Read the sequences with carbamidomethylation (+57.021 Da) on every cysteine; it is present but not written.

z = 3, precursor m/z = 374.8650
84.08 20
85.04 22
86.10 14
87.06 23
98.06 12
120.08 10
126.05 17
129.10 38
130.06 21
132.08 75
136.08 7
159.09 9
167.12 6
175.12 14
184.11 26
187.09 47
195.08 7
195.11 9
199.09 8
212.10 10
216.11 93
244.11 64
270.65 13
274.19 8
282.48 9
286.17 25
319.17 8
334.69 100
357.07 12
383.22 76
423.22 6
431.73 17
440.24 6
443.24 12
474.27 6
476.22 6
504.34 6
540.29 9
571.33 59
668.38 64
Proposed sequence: GWNPPPGNRK, near certain
PTMs: none | Precursor mass error: +0.1 ppm | Intensity explained: 65% | Backbone bonds with an ion: 5 of 9
Labelled peaks: imm K-NH3 84.08; imm N 87.06; y1-H2O 129.10; imm W 159.09; PP-CO internal 167.12; NP-CO internal 184.11; PP internal 195.11; NP internal 212.10; a2 216.11; b2 244.11; y5²⁺ 286.17; y6²⁺ 334.69; y7²⁺ 383.22; y8-NH3²⁺ 431.73; y8²⁺ 440.24; y4 474.27; y5 571.33; y6 668.38

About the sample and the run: The study covers Homo sapiens and Mus musculus. For digestion, trypsin was used. MS instrument: Q Exactive.